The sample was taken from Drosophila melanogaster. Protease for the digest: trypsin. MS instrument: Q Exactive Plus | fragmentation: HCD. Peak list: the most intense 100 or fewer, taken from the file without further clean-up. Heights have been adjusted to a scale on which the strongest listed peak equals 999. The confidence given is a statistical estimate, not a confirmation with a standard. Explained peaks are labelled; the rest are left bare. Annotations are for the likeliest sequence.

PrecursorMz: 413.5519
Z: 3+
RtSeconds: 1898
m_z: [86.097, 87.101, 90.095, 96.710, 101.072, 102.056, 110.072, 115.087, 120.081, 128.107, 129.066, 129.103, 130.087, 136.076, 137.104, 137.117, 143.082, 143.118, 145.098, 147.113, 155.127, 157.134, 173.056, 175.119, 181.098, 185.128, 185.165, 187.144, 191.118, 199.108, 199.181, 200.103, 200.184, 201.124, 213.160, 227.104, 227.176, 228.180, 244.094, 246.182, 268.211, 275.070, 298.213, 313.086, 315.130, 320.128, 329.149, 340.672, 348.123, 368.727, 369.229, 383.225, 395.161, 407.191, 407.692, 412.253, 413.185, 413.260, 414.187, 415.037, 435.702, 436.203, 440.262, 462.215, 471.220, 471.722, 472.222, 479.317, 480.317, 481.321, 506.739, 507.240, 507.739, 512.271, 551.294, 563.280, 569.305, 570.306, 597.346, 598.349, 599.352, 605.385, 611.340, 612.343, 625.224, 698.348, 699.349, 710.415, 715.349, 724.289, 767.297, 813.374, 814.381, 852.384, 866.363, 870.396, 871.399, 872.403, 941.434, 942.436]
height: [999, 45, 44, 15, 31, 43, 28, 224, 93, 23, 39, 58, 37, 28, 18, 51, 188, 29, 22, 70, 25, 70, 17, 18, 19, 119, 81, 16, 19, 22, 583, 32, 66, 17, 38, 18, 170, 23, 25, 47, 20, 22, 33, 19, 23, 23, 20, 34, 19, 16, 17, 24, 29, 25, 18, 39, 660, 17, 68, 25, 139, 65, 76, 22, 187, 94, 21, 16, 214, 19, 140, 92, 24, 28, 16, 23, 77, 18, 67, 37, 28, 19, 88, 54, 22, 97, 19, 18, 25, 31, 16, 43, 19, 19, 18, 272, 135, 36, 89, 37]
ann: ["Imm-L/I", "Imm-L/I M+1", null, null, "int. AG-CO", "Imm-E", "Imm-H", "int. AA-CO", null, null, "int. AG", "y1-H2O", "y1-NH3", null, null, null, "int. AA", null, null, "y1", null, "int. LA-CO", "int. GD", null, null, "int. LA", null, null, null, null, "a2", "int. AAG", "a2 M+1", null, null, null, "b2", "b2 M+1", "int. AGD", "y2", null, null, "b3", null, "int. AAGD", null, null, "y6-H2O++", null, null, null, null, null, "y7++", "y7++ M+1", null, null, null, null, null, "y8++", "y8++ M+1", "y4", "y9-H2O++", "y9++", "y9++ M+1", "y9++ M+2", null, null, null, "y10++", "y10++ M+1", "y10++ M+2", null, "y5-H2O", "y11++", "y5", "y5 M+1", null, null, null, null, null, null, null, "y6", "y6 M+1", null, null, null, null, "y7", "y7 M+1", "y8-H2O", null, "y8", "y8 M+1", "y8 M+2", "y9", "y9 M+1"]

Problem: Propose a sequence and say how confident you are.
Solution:
#1 LLAAGDEEGHVK (confidence 0.99)

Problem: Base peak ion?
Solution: The peak at m/z 86.097 comes from Imm-L/I, that is, the immonium ion of leucine or isoleucine.

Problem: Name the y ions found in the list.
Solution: y1, y2, y4, y5, y6, y7, y8, y9, y10 and y11.

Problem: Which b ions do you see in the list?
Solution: b2 and b3.